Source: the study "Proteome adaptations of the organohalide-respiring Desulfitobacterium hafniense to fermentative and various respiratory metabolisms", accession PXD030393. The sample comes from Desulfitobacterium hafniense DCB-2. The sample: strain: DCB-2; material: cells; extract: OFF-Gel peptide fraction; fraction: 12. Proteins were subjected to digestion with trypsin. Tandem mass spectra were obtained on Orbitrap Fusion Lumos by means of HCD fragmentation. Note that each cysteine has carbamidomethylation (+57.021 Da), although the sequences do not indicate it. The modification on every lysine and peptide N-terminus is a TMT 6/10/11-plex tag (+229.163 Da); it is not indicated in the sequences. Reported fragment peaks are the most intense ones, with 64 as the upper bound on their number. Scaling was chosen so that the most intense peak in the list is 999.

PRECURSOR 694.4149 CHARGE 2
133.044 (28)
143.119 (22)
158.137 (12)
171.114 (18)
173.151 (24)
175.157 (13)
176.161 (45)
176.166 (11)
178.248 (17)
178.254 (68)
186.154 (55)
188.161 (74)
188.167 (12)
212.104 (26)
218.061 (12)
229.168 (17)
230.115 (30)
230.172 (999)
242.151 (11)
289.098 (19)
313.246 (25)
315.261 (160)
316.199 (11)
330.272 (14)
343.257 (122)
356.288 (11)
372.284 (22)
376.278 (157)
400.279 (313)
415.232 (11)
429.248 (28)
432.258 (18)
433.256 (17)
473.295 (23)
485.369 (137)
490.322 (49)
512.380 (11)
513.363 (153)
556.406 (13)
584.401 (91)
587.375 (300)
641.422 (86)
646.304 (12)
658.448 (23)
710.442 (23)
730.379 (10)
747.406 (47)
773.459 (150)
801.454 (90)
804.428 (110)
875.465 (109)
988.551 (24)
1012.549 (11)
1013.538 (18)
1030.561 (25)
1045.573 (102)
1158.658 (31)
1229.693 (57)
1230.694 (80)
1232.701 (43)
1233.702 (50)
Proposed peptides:
1. IGIAGCPNK	confident, 99%
Monoisotopic mass: 1386.8059 Da
Mass error: +6.7 ppm
Intensity explained: 79%
Cleavages seen: 8 of 8
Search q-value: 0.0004
From protein: Nitrite and sulphite reductase 4Fe-4S region (Dhaf_3024, B8FZY6)
Residues: 198-206
Taxon: Desulfitobacterium hafniense
Observed mass: 1386.815 Da
Residues the ladder does not order: none
Marked peaks: immonium C(cam) (133.044); internal GI-CO (143.119); internal GI (171.114); internal PN (212.104); internal GC (218.061); intact tag (230.172); internal GIA (242.151); internal AGC (289.098); a1+ (315.261); b1+ (343.257); a2+ (372.284); y1+ (376.278); b2+ (400.279); y2-NH3+ (473.295); a3+ (485.369); y2+ (490.322); b3+ (513.363); a4+ (556.406); b4+ (584.401); y3+ (587.375); b5+ (641.422); y4-NH3+ (730.379); y4+ (747.406); a6+ (773.459); b6+ (801.454); y5+ (804.428); y6+ (875.465); y7+ (988.551); b8+ (1012.549); y8+ (1045.573)